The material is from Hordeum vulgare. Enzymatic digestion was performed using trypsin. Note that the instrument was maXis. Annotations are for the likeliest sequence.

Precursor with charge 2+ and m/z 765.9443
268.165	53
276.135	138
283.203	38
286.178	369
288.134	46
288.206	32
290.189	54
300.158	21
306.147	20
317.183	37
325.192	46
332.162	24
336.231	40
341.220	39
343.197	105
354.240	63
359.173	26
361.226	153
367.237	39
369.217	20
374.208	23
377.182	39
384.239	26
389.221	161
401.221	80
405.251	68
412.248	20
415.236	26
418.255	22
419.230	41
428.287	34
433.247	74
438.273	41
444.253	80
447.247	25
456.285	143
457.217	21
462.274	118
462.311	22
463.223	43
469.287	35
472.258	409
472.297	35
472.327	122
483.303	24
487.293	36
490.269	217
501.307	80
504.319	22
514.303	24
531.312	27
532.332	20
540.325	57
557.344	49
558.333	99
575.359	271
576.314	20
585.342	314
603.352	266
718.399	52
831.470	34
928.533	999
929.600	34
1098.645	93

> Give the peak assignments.
- 288.206: y(2)
- 472.327: y(4)
- 718.399: y(6)
- 831.470: y(7)
- 928.533: y(8)
- 1098.645: y(10)
- 286.178: b(3)
- 433.247: b(4)
- 490.269: b(5)
- 603.352: b(6)
- 268.165: b(3)-H2O
- 415.236: b(4)-H2O
- 472.258: b(5)-H2O
- 585.342: b(6)-H2O
- 405.251: a(4)
- 462.274: a(5)
- 575.359: a(6)
- 276.135: internal-AFG
- 300.158: internal-DAI
- 389.221: internal-LAFG
- 457.217: internal-PIMD

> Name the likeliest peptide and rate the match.
TLAFGIPIMDAIIR
Reliability: very high, 99%

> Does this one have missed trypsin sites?
None were missed.

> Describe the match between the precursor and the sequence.
Referenced to the computed m/z of 765.9393, the error is +6.6 ppm.

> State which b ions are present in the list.
b3, b4, b5 and b6.

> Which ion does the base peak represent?
m/z 928.533 is y(8): the last 8 residues (PIMDAIIR), charge 1+.